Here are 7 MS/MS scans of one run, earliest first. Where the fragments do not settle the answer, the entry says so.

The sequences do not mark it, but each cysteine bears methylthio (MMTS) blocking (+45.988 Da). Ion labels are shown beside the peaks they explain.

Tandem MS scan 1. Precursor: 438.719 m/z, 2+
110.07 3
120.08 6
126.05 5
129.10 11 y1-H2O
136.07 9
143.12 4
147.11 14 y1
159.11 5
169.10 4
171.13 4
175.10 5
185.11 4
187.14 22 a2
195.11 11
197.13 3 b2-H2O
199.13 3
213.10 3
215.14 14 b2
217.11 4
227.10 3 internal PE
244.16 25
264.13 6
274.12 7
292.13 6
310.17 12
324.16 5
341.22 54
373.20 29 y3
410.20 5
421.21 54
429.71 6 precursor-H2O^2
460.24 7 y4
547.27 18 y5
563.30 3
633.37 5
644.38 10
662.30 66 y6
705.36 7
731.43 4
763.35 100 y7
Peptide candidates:
1) ITDSSPEK | firm
Theoretical neutral mass: 875.4236 Da

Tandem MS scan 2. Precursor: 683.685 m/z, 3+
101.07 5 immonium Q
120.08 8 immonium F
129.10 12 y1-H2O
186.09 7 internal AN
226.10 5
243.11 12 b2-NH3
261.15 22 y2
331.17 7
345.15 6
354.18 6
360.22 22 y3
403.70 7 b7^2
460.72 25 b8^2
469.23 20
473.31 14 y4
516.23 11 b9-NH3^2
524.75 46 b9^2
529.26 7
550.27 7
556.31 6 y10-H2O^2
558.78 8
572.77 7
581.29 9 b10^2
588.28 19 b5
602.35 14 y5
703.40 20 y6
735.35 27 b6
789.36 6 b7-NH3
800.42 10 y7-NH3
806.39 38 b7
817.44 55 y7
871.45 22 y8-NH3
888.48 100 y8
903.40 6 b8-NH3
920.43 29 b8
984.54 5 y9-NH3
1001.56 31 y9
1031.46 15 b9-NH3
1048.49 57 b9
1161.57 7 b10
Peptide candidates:
1) KMAQEFANQLANTEIVNK | firm
Theoretical neutral mass: 2048.0361 Da
Protein match: Uncharacterized protein (PSON_ATCC_30995.1.T0880154, A0A8S1PVU4)
Location: 307-324

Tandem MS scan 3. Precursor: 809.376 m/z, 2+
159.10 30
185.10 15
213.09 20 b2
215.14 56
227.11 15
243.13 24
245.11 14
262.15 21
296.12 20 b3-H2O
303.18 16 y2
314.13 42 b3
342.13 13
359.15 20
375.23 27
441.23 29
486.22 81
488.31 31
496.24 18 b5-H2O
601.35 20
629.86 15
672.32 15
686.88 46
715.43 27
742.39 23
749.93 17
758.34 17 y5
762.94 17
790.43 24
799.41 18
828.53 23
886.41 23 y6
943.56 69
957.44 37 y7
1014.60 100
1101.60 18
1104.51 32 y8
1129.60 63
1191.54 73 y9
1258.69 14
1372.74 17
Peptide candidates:
1) [+26.0157]-GETISFAQYYEQR | fair

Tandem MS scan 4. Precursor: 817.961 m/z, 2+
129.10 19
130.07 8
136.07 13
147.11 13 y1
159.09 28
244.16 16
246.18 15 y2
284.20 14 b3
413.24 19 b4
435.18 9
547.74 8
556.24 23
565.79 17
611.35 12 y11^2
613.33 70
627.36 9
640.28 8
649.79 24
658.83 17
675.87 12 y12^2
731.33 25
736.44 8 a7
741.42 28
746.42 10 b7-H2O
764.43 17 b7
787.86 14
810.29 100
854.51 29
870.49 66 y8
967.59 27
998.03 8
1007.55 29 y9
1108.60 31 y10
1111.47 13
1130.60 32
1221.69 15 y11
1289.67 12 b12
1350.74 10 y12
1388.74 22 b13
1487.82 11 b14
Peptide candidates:
1) GLLELTHPLEEGVVK as its M+1 isotope | firm
Theoretical neutral mass: 1632.9087 Da

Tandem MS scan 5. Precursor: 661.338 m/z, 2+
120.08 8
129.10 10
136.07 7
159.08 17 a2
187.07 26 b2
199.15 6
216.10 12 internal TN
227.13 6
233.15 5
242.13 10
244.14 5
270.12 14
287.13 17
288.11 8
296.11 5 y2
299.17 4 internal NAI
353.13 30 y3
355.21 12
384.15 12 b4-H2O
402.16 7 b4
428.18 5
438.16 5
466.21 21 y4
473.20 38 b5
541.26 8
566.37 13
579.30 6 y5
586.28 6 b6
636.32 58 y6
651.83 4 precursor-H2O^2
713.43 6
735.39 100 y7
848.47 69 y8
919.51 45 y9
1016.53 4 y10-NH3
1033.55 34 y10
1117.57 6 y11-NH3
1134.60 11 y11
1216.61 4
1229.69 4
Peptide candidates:
1) DATNAIVGLIGCK as its M+1 isotope | firm
Theoretical neutral mass: 1319.6577 Da

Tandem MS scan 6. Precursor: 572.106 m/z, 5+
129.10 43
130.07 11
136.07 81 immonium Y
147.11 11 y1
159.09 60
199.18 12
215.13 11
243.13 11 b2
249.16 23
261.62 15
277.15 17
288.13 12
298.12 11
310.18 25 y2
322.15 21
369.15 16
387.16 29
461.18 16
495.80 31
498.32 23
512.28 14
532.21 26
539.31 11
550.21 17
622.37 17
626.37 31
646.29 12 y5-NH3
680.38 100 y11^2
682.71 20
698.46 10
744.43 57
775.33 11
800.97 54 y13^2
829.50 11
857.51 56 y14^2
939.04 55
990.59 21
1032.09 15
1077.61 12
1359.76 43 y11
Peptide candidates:
1) EISAQTFSYN[+0.9840]LKINLSRIISHEYK as its M+1 isotope | tentative
2) EISAQ[+0.9840]TFSYNLKINLSRIISHEYK as its M+1 isotope | speculative
3) EISAQTFSYNLKINLSRIISHEYK as its M+2 isotope | speculative
The 1 Da shift has two readings: isotope or deamidation.
Protein match: Transmembrane protein (POCTA_138.1.T0320079, A0A8S1TW29)
Location: 1085-1108

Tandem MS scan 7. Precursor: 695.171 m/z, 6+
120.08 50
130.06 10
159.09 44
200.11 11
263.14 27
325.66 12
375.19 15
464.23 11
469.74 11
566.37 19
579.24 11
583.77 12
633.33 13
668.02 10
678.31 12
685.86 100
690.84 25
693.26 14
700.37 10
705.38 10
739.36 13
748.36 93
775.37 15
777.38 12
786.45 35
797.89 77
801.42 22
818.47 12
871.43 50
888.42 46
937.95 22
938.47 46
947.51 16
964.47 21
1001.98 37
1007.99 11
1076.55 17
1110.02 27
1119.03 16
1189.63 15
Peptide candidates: no reliable match

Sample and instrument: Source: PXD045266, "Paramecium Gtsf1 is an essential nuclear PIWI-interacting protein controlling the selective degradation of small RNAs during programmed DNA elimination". Taxon: Paramecium triaurelia. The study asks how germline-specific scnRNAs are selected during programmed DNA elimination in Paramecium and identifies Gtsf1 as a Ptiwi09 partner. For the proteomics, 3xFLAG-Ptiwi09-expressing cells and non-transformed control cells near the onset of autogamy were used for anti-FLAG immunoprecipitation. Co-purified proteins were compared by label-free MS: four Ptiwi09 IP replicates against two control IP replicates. Recorded for this sample: strain: 51; material: whole cells; time: about 1.5 h before onset of autogamy; extract: anti-FLAG immunoprecipitation. The enzyme used for digestion was trypsin. The mass spectrometer used for acquisition was LTQ Orbitrap Elite.